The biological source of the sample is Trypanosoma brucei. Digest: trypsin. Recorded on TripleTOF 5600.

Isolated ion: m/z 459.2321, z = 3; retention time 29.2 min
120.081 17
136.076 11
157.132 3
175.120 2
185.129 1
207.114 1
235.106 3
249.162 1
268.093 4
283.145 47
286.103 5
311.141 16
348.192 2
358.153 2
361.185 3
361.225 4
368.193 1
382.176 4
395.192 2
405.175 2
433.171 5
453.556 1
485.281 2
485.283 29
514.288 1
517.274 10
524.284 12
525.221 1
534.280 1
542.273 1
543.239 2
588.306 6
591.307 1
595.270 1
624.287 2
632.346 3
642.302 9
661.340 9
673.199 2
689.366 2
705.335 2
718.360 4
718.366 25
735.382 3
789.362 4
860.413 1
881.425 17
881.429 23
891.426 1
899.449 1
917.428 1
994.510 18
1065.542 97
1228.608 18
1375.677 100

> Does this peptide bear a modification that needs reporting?
No modification to report.

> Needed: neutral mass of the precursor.
Multiplying (m/z − 1.00728) by 3 gives a neutral mass of 1374.674 Da.

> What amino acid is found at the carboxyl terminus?
Arginine [R].

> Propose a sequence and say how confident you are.
FYALYGHYSVR - almost certain

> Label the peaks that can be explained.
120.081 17 imm(F)
136.076 11 imm(Y)
157.132 3 int. AL-CO
175.120 2 y1
185.129 1 int. AL
207.114 1 int. YA-CO
235.106 3 int. YA
249.162 1 ?
268.093 4 ?
283.145 47 a2
286.103 5 ?
311.141 16 b2
348.192 2 int. YAL
358.153 2 int. YGH
361.185 3 ?
361.225 4 y3
368.193 1 ?
382.176 4 b3
395.192 2 ?
405.175 2 ?
433.171 5 ?
453.556 1 precursor-NH3^3
485.281 2 ?
485.283 29 ?
514.288 1 ?
517.274 10 ?
524.284 12 y4
525.221 1 ?
534.280 1 ?
542.273 1 ?
543.239 2 ?
588.306 6 ?
591.307 1 ?
595.270 1 ?
624.287 2 ?
632.346 3 ?
642.302 9 ?
661.340 9 y5
673.199 2 ?
689.366 2 ?
705.335 2 ?
718.360 4 ?
718.366 25 y6
735.382 3 ?
789.362 4 ?
860.413 1 ?
881.425 17 y7
881.429 23 ?
891.426 1 ?
899.449 1 ?
917.428 1 ?
994.510 18 y8
1065.542 97 y9
1228.608 18 y10
1375.677 100 precursor

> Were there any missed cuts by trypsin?
Zero missed sites.